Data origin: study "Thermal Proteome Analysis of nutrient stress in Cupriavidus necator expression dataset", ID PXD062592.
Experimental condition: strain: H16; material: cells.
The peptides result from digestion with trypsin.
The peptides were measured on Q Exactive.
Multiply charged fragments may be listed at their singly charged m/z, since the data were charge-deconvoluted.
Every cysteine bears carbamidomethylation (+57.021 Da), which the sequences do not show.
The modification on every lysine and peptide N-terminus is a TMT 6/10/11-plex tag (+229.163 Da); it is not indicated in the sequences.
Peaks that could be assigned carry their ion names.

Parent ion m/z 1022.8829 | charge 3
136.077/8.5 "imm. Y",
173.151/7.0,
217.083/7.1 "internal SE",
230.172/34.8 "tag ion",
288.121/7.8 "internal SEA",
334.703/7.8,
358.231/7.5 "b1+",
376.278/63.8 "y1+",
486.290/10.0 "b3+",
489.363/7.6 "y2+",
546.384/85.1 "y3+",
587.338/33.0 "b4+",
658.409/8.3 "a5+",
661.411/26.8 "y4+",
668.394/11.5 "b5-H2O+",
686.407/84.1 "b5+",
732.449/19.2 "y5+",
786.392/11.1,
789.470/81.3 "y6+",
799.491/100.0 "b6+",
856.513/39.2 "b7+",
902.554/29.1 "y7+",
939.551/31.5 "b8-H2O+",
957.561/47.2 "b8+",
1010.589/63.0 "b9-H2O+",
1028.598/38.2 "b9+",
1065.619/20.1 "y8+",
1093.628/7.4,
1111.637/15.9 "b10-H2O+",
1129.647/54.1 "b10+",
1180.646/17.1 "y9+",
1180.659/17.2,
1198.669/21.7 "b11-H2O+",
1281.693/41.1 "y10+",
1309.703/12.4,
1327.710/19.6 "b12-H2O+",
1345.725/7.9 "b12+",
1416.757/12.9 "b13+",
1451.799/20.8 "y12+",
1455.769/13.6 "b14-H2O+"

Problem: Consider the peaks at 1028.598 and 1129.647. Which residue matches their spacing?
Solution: Between the peaks lies a gap of 101.049, matching threonine (T), for which the residue mass is 101.048.

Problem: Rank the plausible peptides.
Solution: QGATVIGTATSEAGAAGITDYLGADGLK 0.99

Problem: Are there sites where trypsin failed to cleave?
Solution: Zero.